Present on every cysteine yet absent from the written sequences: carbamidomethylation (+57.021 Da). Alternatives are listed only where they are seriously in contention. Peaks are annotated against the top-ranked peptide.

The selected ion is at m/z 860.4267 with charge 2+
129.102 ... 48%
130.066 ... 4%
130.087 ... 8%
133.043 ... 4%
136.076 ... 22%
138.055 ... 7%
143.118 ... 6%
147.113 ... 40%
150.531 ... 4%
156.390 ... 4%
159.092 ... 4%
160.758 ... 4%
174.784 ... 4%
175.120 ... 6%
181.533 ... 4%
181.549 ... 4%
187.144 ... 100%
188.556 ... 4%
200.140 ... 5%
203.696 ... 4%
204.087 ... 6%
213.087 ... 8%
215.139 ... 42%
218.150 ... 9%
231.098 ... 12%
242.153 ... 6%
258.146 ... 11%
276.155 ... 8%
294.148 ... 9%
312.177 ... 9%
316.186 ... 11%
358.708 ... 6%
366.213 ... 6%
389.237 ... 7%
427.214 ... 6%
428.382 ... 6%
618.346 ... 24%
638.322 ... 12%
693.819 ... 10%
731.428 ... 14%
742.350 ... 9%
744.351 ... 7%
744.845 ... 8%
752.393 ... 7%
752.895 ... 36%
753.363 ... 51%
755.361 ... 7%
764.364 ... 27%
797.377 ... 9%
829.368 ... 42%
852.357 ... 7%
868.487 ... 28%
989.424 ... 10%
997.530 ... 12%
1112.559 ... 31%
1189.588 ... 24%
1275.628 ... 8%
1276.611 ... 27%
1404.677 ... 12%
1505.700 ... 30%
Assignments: 187.144 -> a2; 753.363 -> y12^2; 129.102 -> y1-H2O; 215.139 -> b2; 147.113 -> y1; 1112.559 -> y9; 1505.700 -> y12; 868.487 -> y7; 618.346 -> y5; 136.076 -> Imm-Y; 731.428 -> y6; 997.530 -> y8; 231.098 -> internal TE; 1404.677 -> y11; 638.322 -> y10^2; 316.186 -> b3; 258.146 -> y2-H2O; 693.819 -> y11-H2O^2; 989.424 -> b8; 276.155 -> y2; 1275.628 -> y10; 744.845 -> y12-NH3^2; 130.087 -> y1-NH3; 213.087 -> internal TE-H2O; 389.237 -> y3; 744.351 -> y12-H2O^2; 852.357 -> b7; 427.214 -> b4-H2O
Hits:
- TLTEYDEHLTQLEK: uncertain, 50%
- TITEYDEHLTQLEK: uncertain, 50%

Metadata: The sample derives from Homo sapiens. Sample details: material: peripheral blood mononuclear cell nuclear extract; treatment: none (nuclear proteome); extract: nuclear extract, FASP digest; method: label-free, SAX fractionation; fraction: SAX pH 4. The peptide ions were fragmented by HCD.